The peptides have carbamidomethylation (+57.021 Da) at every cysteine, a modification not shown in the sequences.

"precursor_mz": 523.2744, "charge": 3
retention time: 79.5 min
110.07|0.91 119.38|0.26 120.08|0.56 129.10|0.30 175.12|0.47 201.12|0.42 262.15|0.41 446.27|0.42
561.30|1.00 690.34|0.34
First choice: GIHIDTGALEDLASR [0.90]
Elemental formula: C66H110N20O24
Explained intensity: 70%
Backbone bonds with an ion: 5 of 14
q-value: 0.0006
Order not shown by the fragments: G1-L9, L12-A13
Annotation:
110.07|0.91[imm(H)] 119.38|0.26[n/a] 120.08|0.56[n/a] 129.10|0.30[n/a] 175.12|0.47[y1] 201.12|0.42[n/a] 262.15|0.41[y2] 446.27|0.42[y4]
561.30|1.00[y5] 690.34|0.34[y6]

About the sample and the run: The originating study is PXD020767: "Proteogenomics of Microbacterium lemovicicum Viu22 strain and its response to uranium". Origin (species): Microbacterium sp. LEw-1055. Proteins separated by SDS-PAGE, bands sliced and digested with trypsin; peptides analysed by nanoLC-MS/MS on a Q Exactive HF with a 180-min gradient. Sample details: strain: Viu22. The protease here was trypsin. Note that the instrument was Q Exactive HF.